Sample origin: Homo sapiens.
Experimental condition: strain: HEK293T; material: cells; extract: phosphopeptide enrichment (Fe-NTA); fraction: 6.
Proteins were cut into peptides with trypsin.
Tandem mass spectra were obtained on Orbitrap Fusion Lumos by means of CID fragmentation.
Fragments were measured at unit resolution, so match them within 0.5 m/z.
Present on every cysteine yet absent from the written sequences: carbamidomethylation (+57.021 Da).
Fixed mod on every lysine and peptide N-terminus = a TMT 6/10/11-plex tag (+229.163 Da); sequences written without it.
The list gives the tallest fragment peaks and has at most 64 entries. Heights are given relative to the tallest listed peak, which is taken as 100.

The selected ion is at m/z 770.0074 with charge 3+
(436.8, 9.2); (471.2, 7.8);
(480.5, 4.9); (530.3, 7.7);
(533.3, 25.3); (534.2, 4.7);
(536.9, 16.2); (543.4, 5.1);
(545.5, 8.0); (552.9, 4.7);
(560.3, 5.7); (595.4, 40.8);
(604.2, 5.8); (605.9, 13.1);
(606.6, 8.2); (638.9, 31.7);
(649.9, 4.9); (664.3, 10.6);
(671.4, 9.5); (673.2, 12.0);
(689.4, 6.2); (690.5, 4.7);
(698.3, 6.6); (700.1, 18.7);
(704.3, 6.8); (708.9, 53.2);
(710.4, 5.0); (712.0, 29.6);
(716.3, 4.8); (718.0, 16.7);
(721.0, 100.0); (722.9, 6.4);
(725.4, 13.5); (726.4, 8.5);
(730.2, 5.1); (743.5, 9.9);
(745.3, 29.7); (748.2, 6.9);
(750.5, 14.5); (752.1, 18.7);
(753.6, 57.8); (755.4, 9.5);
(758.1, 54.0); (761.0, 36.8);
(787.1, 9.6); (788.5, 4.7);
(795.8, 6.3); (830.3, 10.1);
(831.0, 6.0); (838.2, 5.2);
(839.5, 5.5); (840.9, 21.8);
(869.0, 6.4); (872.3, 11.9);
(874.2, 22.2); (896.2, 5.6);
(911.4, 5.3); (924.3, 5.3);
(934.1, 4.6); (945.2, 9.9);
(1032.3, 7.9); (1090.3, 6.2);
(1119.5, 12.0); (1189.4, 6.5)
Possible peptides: {"SMNPNVSMVSSASSS(ph)PSSSR": 0.80, "SMNPNVSMVSSASS(ph)SPSSSR": 0.05}
Positional isomers that this scan does not fully resolve.
From protein: DNA-binding protein SATB2 (SATB2, Q9UPW6)
Protein positions: 440-459
Protein's organism: Homo sapiens
Measured neutral mass: 2307.000 Da
What each peak is (top candidate): 533.3 [y(5)], 560.3 [y(11) 2+], 595.4 [b(9) 2+], 638.9 [b(10) 2+], 673.2 [b(11)-H2O 2+], 700.1 [y(6)], 708.9 [b(12)-H2O 2+], 718.0 [b(12) 2+], 745.3 [a(5)], 755.4 [b(5)-H2O], 761.0 [b(13) 2+], 787.1 [y(7)], 839.5 [b(15)-H3PO4 2+], 872.3 [b(6)], 874.2 [y(8)], 945.2 [y(9)], 1032.3 [y(10)], 1119.5 [y(11)], 1189.4 [b(9)]